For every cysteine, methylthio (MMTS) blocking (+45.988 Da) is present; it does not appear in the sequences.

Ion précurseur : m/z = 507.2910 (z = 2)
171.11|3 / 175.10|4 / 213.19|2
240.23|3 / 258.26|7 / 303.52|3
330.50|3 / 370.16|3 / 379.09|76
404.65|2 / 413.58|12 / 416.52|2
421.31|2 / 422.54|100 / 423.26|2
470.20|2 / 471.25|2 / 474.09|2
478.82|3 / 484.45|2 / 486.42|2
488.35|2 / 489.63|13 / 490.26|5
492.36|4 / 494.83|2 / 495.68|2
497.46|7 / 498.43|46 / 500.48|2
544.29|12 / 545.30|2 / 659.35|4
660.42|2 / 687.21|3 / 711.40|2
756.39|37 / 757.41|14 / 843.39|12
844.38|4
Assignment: GLSPDQIKR (0.99)
Monoisotopic mass: 1012.5665 Da; Share of listed intensity explained: 81%; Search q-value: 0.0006; Protein: Calcium-transporting ATPase (BEMITA_LOCUS8786, A0A9P0AED8); Species: Bemisia tabaci; Neutral mass: 1012.567 Da
Annotated peaks:
m/z 171.11: b2
m/z 175.10: y1
m/z 240.23: b3-H2O
m/z 258.26: b3
m/z 379.09: y6^2
m/z 422.54: y7^2
m/z 470.20: b5
m/z 478.82: y8^2
m/z 498.43: p-H2O^2
m/z 544.29: y4
m/z 545.30: y4 iso1
m/z 659.35: y5
m/z 660.42: y5 iso1
m/z 711.40: b7
m/z 756.39: y6
m/z 757.41: y6 iso1
m/z 843.39: y7
m/z 844.38: y7 iso1

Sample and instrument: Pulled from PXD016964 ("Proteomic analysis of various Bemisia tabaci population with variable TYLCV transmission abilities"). The sample analysed here came from Bemisia tabaci. Conditions of this sample: material: whole adult insects; medium: cotton seedlings. Proteolysis: trypsin. Which instrument? LTQ Orbitrap Velos. Expect fragment mass errors of up to 0.5 m/z.